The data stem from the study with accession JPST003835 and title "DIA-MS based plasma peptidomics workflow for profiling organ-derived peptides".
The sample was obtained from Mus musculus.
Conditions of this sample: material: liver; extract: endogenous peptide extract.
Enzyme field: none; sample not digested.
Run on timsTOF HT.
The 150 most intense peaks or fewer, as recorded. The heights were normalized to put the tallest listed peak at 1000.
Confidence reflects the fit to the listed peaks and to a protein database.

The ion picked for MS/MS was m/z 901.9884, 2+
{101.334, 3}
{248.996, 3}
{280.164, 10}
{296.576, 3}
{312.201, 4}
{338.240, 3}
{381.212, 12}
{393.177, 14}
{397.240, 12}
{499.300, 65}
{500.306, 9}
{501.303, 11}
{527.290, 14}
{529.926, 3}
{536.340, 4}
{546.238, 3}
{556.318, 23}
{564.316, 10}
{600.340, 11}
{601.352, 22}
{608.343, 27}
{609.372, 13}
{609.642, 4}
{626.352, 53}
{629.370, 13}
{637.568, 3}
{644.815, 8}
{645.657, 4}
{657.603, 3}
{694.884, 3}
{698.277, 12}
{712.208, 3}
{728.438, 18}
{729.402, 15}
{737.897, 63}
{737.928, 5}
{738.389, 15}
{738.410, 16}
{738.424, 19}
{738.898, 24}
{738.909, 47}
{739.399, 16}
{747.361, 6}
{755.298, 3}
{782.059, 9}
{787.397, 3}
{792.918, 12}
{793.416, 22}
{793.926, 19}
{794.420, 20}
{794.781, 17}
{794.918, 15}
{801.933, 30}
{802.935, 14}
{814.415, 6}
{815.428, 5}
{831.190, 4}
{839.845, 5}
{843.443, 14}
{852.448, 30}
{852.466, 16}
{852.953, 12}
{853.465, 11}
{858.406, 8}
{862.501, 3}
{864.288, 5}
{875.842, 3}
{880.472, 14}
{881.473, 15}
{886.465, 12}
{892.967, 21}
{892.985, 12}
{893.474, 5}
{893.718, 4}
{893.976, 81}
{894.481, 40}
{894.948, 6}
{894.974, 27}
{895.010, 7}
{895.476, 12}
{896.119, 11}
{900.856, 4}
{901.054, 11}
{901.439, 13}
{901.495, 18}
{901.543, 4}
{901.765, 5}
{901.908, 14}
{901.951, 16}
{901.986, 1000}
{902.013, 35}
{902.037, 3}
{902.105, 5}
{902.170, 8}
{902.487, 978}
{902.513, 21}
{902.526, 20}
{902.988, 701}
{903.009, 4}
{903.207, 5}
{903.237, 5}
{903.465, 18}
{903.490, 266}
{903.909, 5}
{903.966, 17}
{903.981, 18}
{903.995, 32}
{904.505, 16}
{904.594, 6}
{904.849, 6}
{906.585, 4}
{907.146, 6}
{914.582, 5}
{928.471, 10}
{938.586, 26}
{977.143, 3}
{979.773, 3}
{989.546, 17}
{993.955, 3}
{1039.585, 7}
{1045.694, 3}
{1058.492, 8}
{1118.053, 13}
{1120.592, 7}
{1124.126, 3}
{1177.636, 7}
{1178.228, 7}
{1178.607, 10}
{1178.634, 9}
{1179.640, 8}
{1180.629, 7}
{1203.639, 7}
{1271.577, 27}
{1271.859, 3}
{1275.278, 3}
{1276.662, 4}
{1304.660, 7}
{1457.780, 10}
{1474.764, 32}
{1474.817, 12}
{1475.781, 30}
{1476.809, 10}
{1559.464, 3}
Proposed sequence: VTQPTVGMNFKTPRGAV
Chance of being right: 99%
Modifications: none
Chemical formula: C79H131N23O23S
Calculated mass: 1801.9509 Da
Precursor error: +6.3 ppm
Intensity explained: 32%
Bonds covered: 12 of 16
Protein: Small ribosomal subunit protein eS17 (Rps17, P63276)
Organism: Mus musculus
Neutral mass: 1801.962 Da
Fragment matches:
mz,ion
499.300,y5
600.340,y6
728.438,y7
989.546,y9
1120.592,y10
1177.636,y11
1276.662,y12
1474.764,y14
737.897,y14(2+)
801.933,y15(2+)
852.448,y16(2+)
527.290,b5
626.352,b6
814.415,b8
928.471,b9
1203.639,b11
1304.660,b12
843.443,b16(2+)
1457.780,y14-NH3
792.918,y15-H2O(2+)
793.416,y15-NH3(2+)
608.343,b6-H2O
1058.492,b10-NH3
892.985,prec-H2O(2+)
901.986,prec(2+)
500.306,y5 13C
852.953,y16(2+) 13C
1178.634,y11 13C
1179.640,y11 13C2